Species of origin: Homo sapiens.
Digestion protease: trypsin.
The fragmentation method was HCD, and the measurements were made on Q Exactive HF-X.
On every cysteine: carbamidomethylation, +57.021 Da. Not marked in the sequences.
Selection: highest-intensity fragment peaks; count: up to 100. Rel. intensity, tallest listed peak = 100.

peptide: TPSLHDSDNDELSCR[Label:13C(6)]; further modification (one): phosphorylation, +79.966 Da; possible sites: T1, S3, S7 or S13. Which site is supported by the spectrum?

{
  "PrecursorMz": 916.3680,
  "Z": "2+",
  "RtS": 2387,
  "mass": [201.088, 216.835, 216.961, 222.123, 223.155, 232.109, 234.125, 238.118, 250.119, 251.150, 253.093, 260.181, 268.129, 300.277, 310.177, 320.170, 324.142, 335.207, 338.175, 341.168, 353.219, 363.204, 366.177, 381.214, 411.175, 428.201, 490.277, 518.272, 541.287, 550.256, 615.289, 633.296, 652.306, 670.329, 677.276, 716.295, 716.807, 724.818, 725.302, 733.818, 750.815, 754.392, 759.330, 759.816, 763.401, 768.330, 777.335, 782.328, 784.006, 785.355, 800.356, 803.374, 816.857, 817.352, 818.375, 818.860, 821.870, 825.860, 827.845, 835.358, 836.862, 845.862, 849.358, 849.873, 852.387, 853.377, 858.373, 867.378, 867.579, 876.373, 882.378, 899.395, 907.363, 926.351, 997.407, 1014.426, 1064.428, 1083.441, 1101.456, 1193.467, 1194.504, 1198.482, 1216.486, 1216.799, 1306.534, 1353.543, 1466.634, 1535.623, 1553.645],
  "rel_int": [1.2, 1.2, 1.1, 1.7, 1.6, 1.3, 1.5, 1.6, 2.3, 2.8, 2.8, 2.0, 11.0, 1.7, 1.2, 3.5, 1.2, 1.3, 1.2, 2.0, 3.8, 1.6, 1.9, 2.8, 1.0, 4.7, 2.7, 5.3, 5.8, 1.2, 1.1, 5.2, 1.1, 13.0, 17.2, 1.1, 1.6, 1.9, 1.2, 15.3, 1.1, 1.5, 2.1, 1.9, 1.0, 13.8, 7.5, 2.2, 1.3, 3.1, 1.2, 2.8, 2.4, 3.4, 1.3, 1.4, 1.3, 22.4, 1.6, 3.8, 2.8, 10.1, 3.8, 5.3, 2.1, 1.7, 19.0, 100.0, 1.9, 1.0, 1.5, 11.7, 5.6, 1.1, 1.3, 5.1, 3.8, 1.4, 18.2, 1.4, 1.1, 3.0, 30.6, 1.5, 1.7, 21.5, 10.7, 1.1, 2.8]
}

The site of modification is T1; the peptide is T[Phospho]PSLHDSDNDELSCR[Label:13C(6)]. On the basis of y13++ at 777.335 and y14++ at 825.860, the site that fits is T1, not S3. Checked against y14++ at 825.860, y10 at 1216.486 and y11 at 1353.543: T1 fits, no fit for S7. There is a fit between y14++ at 825.860, y10 at 1216.486 and y11 at 1353.543 and T1, and none between y14++ at 825.860, y10 at 1216.486 and y11 at 1353.543 and S13.

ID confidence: 0.98
Assignments: internal-LH-CO 223.155; internal-LH 251.150; internal-HD 253.093; b3-H3PO4 268.129; y2-NH3 324.142; y2 341.168; internal-LHD 366.177; b4-H3PO4 381.214; y3-NH3 411.175; y3 428.201; b5-H3PO4 518.272; y4 541.287; b6-H3PO4 633.296; y5 670.329; y11++ 677.276; y12-H2O++ 724.818; y12-NH3++ 725.302; y12++ 733.818; y6-NH3 768.330; y13++ 777.335; y6 785.355; y14-H2O++ 816.857; y14-NH3++ 817.352; y14++ 825.860; b8-H3PO4 835.358; precursor-H3PO4++ 867.378; y7-NH3 882.378; y7 899.395; precursor-H2O++ 907.363; y8-NH3 997.407; y8 1014.426; b10-H3PO4 1064.428; y9-H2O 1083.441; y9 1101.456; b11-H3PO4 1193.467; y10-H2O 1198.482; y10 1216.486; y11 1353.543; y12 1466.634